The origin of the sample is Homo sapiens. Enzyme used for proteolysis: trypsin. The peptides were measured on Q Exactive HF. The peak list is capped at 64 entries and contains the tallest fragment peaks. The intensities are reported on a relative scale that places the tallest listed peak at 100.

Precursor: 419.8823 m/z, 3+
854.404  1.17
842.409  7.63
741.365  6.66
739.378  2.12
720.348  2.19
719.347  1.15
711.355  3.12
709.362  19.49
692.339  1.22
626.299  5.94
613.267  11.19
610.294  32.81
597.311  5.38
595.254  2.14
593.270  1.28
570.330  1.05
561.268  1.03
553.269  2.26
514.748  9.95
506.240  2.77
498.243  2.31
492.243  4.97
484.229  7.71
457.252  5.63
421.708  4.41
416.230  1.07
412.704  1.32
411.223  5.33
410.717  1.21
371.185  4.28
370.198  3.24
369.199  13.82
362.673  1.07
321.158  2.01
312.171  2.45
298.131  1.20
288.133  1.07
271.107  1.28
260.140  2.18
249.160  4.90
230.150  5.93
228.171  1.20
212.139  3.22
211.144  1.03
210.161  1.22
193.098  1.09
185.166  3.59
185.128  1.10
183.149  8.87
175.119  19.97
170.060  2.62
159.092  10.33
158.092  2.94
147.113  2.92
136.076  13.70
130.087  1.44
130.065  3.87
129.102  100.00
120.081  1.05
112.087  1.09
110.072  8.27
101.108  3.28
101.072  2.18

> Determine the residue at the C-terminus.
Arginine [R].

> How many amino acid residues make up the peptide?
10 residues.

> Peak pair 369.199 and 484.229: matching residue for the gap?
The gap is 115.030, which matches aspartate (D), residue mass 115.027.

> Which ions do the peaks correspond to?
175.12: y1+, 369.20: y3+, 484.23: y4+, 613.27: y5+, 741.37: y6+, 371.19: y6++, 842.41: y7+, 421.71: y7++, 514.75: y8++, 230.15: b2+, 416.23: b3+, 158.09: y1-NH3+, 595.25: y5-H2O+, 298.13: y5-H2O++, 362.67: y6-NH3++, 412.70: y7-H2O++, 506.24: y8-NH3++, 212.14: b2-H2O+, 101.11: K immonium, 110.07: H immonium, 112.09: R-NH3 immonium, 159.09: W immonium

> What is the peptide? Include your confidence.
TKWTKEDGHR
Estimated confidence: confident, 99%